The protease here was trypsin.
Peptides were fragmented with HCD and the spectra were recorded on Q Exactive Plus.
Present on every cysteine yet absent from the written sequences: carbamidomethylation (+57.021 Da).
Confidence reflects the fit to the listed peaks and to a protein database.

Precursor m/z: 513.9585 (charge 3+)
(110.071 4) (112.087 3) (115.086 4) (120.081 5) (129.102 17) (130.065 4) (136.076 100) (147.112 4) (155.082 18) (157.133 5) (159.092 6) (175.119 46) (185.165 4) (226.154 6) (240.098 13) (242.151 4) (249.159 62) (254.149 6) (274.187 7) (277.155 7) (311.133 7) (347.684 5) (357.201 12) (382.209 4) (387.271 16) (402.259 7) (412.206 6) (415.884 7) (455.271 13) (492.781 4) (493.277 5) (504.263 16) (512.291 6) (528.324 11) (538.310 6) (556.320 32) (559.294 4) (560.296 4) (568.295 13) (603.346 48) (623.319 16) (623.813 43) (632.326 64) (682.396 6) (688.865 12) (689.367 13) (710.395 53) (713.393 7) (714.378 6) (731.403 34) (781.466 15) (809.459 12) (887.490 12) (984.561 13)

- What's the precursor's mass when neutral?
  1538.854 Da, calculated as (m/z − 1.00728) × 3.

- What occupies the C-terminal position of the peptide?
  Arginine [R].

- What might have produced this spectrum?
  RLNATPGVQSELVR
Confidence in the match: 99%
Lower-ranked matches: none found

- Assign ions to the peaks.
  imm. R-17 (112.087); internal PG (155.082); y1 (175.119); internal PGV (254.149); y2 (274.187); y6-18(2+) (357.201); internal PGVQ (382.209); y3 (387.271); b4 (455.271); y9(2+) (492.781); b10-17(2+) (504.263); a5 (528.324); b5-18 (538.310); b5 (556.320); b11-18(2+) (568.295); y5 (603.346); a7 (682.396); b7 (710.395); y6-18 (713.393); y6-17 (714.378); y6 (731.403); a8 (781.466); b8 (809.459); y8 (887.490)

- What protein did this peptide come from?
  Glycosyltransferase (CCNA_01066, A0A0H3C6E6), residues 27 to 40.

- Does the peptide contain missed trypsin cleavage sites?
  1 skipped, after R1.

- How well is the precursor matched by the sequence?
  Compared with the calculated m/z (513.9582), the error amounts to +0.5 ppm.